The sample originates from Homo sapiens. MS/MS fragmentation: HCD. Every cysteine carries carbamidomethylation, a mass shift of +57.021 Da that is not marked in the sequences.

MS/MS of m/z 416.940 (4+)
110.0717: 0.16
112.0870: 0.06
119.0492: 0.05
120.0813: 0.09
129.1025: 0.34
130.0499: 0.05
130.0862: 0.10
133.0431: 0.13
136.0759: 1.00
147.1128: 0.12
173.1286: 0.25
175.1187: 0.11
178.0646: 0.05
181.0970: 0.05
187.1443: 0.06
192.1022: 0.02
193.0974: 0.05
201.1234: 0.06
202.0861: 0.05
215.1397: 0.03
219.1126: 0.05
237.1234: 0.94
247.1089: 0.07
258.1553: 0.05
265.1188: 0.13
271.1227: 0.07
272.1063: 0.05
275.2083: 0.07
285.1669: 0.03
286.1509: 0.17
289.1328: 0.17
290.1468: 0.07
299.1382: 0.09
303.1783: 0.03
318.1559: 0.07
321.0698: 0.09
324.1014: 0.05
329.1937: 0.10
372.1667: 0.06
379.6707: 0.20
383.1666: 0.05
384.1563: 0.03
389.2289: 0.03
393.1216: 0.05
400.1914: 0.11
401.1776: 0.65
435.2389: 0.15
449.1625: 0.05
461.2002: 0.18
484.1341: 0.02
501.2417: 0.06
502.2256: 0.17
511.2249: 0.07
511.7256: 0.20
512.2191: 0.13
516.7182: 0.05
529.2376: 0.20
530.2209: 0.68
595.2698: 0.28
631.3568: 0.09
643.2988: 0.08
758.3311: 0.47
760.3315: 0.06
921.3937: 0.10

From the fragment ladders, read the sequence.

The precursor's neutral mass is 1663.731 Da, given m/z 416.940 and charge 4+.

y series read C-terminus first; origin at water plus a proton (19.018):
y1 147.1128: +128.0950 = K
y2 275.2083: +128.0955 = K
y3 435.2389: +160.0306 = C(+57.02)
y4 595.2698: +160.0309 = C(+57.02)
y5 758.3311: +163.0613 = Y
y6 921.3937: +163.0626 = Y
Last y ion to MH+: 743.34 = an open gap

For the b series, read from the N-terminus and start from a proton (1.007):
b2 286.1509: +285.1436 = a gap that fits E + R, or V + W (order open)
b3 401.1776: +115.0267 = possibly D
b4 530.2209: +129.0433 = E
b5 643.2988: +113.0779 = L/I

Given the precursor mass, the b ion at 643.2988 and the y ion at 921.3937 break bonds that are 101.05 apart: T

Partial sequence: <gap 285.1436><gap 115.0267>ELTYYCCKK. Leu and Ile weigh the same, so both are written L.

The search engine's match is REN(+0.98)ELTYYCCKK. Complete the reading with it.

285.1436 Da is RE, whose residues add up to 285.144.
115.0267 Da is N(+0.98), whose residues add up to 115.027.
The whole peptide comes to 1663.733 Da, against 1663.731 measured.

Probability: 99%
Labelled peaks:
| m/z | ion |
|---|---|
| 147.1128 | y1 |
| 275.2083 | y2 |
| 435.2389 | y3 |
| 595.2698 | y4 |
| 758.3311 | y5 |
| 379.6707 | y5^2+ |
| 921.3937 | y6 |
| 461.2002 | y6^2+ |
| 511.7256 | y7^2+ |
| 286.1509 | b2 |
| 401.1776 | b3 |
| 530.2209 | b4 |
| 643.2988 | b5 |
| 129.1025 | y1-H2O |
| 130.0862 | y1-NH3 |
| 383.1666 | b3-H2O |
| 258.1553 | a2 |
| 502.2256 | a4 |
| 187.1443 | internal LT-CO |
| 215.1397 | internal LT |
| 237.1234 | internal TY-CO |
| 247.1089 | internal TY-H2O |
| 265.1188 | internal TY |
| 289.1328 | internal CK |
| 321.0698 | internal CC |
| 324.1014 | internal YC |
| 449.1625 | internal CCK |
| 484.1341 | internal YCC |
| 112.0870 | immonium R-NH3 |
| 133.0431 | immonium C(cam) |
| 136.0759 | immonium Y |